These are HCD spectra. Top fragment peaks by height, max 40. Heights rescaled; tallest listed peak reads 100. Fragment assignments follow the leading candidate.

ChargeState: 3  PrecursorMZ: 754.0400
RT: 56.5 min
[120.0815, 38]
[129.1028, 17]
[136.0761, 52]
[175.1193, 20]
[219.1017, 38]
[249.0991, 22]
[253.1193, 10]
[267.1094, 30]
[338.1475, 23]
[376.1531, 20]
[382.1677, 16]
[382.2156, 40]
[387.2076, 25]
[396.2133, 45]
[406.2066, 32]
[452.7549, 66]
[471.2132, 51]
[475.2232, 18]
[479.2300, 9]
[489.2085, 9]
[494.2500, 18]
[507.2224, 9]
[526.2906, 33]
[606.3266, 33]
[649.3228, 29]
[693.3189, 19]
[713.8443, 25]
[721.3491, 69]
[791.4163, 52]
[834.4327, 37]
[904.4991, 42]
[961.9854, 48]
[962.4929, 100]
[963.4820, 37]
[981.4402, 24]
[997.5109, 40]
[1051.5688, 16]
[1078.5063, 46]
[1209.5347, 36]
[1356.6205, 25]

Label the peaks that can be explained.
120.0815 (immonium F) | 175.1193 (y1) | 249.0991 (internal EH-18) | 267.1094 (internal EH) | 338.1475 (internal EHA) | 387.2076 (b7-18^2) | 396.2133 (b7^2) | 406.2066 (y4) | 452.7549 (b8^2) | 494.2500 (b4) | 526.2906 (b9^2) | 606.3266 (y6) | 649.3228 (b11^2) | 713.8443 (b12^2) | 721.3491 (y7) | 791.4163 (b7) | 834.4327 (y8) | 904.4991 (b8) | 963.4820 (y9) | 1051.5688 (b9) | 1078.5063 (y10) | 1209.5347 (y11) | 1356.6205 (y12)

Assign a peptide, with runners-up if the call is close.
REHAPSIIFMDEIDSIGSSR [0.99]

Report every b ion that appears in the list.
b4, b7, b8, b9, b11 and b12.

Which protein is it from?
26S proteasome regulatory subunit 8 (PSMC5, P62195), residues 239 to 258.

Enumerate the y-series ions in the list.
y1, y4, y6, y7, y8, y9, y10, y11 and y12.

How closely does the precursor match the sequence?
The expected m/z is 754.0391, making the error +1.2 ppm.